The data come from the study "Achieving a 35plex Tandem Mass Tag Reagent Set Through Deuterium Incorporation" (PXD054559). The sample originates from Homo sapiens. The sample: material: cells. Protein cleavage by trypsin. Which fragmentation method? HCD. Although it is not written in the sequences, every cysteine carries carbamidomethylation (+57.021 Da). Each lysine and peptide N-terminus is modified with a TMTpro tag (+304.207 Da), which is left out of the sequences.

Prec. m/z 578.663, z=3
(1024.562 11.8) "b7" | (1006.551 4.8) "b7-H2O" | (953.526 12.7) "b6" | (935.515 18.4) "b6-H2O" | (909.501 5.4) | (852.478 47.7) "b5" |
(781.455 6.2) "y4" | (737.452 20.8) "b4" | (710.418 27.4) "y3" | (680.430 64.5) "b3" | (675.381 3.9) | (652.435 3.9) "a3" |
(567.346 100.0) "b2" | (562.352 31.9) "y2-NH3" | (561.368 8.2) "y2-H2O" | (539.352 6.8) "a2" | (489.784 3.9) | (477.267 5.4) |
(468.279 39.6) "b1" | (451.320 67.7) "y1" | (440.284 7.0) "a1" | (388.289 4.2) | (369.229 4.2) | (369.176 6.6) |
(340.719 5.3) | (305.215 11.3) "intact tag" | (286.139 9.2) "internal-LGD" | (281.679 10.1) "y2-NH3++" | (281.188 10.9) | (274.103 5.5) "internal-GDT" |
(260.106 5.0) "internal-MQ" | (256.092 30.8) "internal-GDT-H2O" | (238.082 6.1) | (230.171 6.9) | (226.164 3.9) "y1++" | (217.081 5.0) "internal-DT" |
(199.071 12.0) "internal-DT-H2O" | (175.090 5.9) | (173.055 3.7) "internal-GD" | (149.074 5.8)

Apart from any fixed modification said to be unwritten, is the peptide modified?
Modifications to report: none.

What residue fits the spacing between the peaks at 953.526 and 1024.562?
Delta = 71.036; match: alanine (A) (residue mass 71.037).

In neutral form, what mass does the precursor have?
The expression (m/z − 1.00728) × 3 evaluates to 1732.967 Da.

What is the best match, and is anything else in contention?
YVLGDTAMQK, probability 0.99